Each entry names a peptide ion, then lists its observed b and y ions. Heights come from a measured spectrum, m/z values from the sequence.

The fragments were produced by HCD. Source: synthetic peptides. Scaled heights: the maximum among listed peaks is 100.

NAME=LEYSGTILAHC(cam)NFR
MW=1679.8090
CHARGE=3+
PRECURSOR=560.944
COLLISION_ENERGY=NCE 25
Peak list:
175.119 : 2 = y1
243.134 : 36 = b2
367.164 : 1 = y5++
402.682 : 1 = y6++
406.197 : 2 = b3
436.230 : 1 = y3
459.224 : 2 = y7++
515.766 : 2 = y8++
566.290 : 2 = y9++
594.801 : 15 = y10++
596.261 : 4 = y4
638.317 : 30 = y11++
719.848 : 100 = y12++
733.320 : 10 = y5
784.370 : 20 = y13++
804.357 : 11 = y6
917.441 : 8 = y7
1030.525 : 2 = y8

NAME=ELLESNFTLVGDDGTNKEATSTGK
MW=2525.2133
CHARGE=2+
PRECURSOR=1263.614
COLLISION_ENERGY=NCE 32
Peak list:
147.113 : 5 = y1
204.134 : 24 = y2
243.134 : 89 = b2
305.182 : 34 = y3
356.218 : 33 = b3
392.214 : 38 = y4
485.261 : 14 = b4
493.262 : 46 = y5
564.299 : 40 = y6
686.336 : 10 = b6
693.341 : 36 = y7
821.436 : 13 = y8
833.404 : 15 = b7
917.447 : 22 = b17++
934.452 : 16 = b8
935.479 : 22 = y9
1036.527 : 8 = y10
1093.548 : 56 = y11
1208.575 : 39 = y12
1323.602 : 17 = y13
1380.624 : 100 = y14
1479.692 : 42 = y15
1592.776 : 11 = y16
1693.824 : 18 = y17
1840.892 : 8 = y18

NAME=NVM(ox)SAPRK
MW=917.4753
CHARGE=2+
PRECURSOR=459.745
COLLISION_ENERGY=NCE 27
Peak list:
147.113 : 10 = y1
214.119 : 34 = b2
353.189 : 39 = y6++
361.154 : 12 = b3
400.267 : 17 = y3
402.723 : 30 = y7++
448.186 : 2 = b4
471.304 : 11 = y4
519.223 : 3 = b5
558.336 : 52 = y5
705.371 : 100 = y6
772.377 : 2 = b7

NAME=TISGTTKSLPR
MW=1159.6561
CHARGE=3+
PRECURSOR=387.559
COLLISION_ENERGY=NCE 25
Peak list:
215.139 : 6 = b2
272.172 : 3 = y2
351.219 : 3 = y6++
385.256 : 2 = y3
401.743 : 3 = y7++
430.253 : 5 = y8++
472.288 : 12 = y4
473.769 : 100 = y9++
530.311 : 9 = y10++
600.383 : 5 = y5
701.430 : 3 = y6

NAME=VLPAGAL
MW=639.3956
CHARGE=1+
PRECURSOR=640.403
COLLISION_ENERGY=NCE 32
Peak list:
132.102 : 3 = y1
213.160 : 5 = b2
260.160 : 11 = y3
310.213 : 3 = b3
331.198 : 6 = y4
381.250 : 19 = b4
428.250 : 100 = y5
438.271 : 2 = b5
509.308 : 4 = b6
541.334 : 2 = y6

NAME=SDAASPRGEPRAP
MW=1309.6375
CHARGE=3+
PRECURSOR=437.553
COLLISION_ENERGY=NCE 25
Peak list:
116.071 : 2 = y1
203.066 : 20 = b2
274.103 : 6 = b3
440.243 : 11 = y8++
483.759 : 29 = y9++
519.278 : 41 = y10++
554.797 : 100 = y11++
598.294 : 1 = b12++
612.310 : 23 = y12++

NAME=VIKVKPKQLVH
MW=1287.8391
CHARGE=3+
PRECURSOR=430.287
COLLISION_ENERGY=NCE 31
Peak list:
156.077 : 100 = y1
213.160 : 11 = b2
255.145 : 6 = y2
341.255 : 4 = b3
361.221 : 7 = y6++
368.229 : 2 = y3
425.269 : 20 = y7++
440.323 : 2 = b4
461.316 : 5 = b8++
474.803 : 18 = y8++
496.288 : 3 = y4
517.858 : 3 = b9++
538.851 : 77 = y9++
595.393 : 22 = y10++
624.383 : 2 = y5
721.436 : 29 = y6
849.531 : 9 = y7
921.624 : 16 = b8
948.599 : 5 = y8
1034.708 : 6 = b9

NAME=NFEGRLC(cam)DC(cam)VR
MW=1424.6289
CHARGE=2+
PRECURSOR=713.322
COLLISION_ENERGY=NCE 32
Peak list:
175.119 : 40 = y1
262.119 : 17 = b2
274.187 : 3 = y2
391.161 : 11 = b3
434.218 : 100 = y3
489.734 : 3 = y7++
518.245 : 66 = y8++
549.245 : 4 = y4
582.766 : 7 = y9++
604.284 : 7 = b5
656.300 : 7 = y10++
709.276 : 14 = y5
822.360 : 22 = y6
992.425 : 89 = b8
1152.456 : 11 = b9
1251.525 : 10 = b10

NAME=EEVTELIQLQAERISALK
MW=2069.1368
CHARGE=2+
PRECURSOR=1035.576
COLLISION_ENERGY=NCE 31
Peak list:
147.113 : 23 = y1
259.092 : 34 = b2
260.197 : 17 = y2
331.234 : 9 = y3
358.161 : 22 = b3
418.266 : 15 = y4
459.209 : 14 = b4
588.251 : 25 = b5
628.870 : 5 = y11++
687.451 : 18 = y6
701.335 : 36 = b6
741.954 : 13 = y13++
770.404 : 7 = b13++
806.475 : 12 = y14++
814.419 : 11 = b7
816.494 : 15 = y7
856.999 : 30 = y15++
887.531 : 37 = y8
906.533 : 19 = y16++
942.478 : 10 = b8
971.054 : 7 = y17++
1015.589 : 55 = y9
1055.562 : 5 = b9
1128.674 : 78 = y10
1256.732 : 100 = y11
1369.816 : 77 = y12
1482.900 : 40 = y13
1539.801 : 7 = b13
1611.943 : 20 = y14
1712.990 : 19 = y15
1739.917 : 4 = b15
1810.954 : 8 = b16

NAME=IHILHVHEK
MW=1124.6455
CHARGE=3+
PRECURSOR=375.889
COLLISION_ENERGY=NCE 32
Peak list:
147.113 : 27 = y1
207.111 : 6 = y3++
251.150 : 100 = b2
256.645 : 5 = y4++
276.155 : 17 = y2
307.692 : 2 = b5++
325.174 : 24 = y5++
364.234 : 50 = b3
381.716 : 12 = y6++
413.214 : 59 = y3
438.259 : 8 = y7++
477.318 : 5 = b4
506.788 : 12 = y8++
512.283 : 25 = y4
614.377 : 3 = b5
649.342 : 20 = y5
713.446 : 3 = b6
762.426 : 22 = y6
875.510 : 7 = y7

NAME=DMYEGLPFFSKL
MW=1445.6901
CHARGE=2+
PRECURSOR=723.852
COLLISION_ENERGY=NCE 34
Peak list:
132.102 : 4 = y1
247.075 : 57 = b2
260.197 : 23 = y2
347.229 : 27 = y3
369.713 : 3 = y6++
410.138 : 13 = b3
494.297 : 27 = y4
539.181 : 3 = b4
596.202 : 7 = b5
641.366 : 7 = y5
709.286 : 2 = b6
738.419 : 100 = y6
851.503 : 8 = y7
908.524 : 31 = y8
1037.567 : 20 = y9
1200.630 : 11 = y10

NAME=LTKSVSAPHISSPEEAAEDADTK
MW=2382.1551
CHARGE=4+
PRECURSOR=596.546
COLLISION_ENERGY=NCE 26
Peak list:
147.113 : 8 = y1
215.139 : 7 = b2
248.160 : 19 = y2
363.187 : 7 = y3
375.169 : 12 = y7++
410.688 : 6 = y8++
434.225 : 10 = y4
478.924 : 11 = b14+++
521.939 : 12 = b15+++
549.251 : 33 = y5
604.835 : 51 = b12++
678.294 : 68 = y6
717.883 : 58 = b14++
749.331 : 60 = y7
782.404 : 100 = b15++
817.923 : 39 = b16++
820.368 : 32 = y8
853.441 : 10 = b17++
949.411 : 10 = y9
977.455 : 6 = y19++

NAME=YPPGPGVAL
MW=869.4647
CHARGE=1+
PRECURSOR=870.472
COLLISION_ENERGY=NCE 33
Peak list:
203.139 : 1 = y2
261.123 : 18 = b2
302.207 : 1 = y3
358.176 : 4 = b3
415.198 : 6 = b4
456.282 : 22 = y5
512.250 : 2 = b5
513.303 : 8 = y6
569.272 : 2 = b6
610.356 : 45 = y7
668.340 : 14 = b7
707.409 : 100 = y8
739.377 : 7 = b8

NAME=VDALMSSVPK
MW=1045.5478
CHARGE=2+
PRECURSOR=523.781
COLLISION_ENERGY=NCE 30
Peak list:
147.113 : 9 = y1
215.103 : 98 = b2
244.166 : 100 = y2
286.140 : 71 = b3
324.673 : 1 = y6++
343.234 : 6 = y3
381.215 : 5 = y7++
399.224 : 10 = b4
430.266 : 7 = y4
517.298 : 41 = y5
530.264 : 2 = b5
648.339 : 100 = y6
761.423 : 40 = y7
832.460 : 76 = y8
947.487 : 57 = y9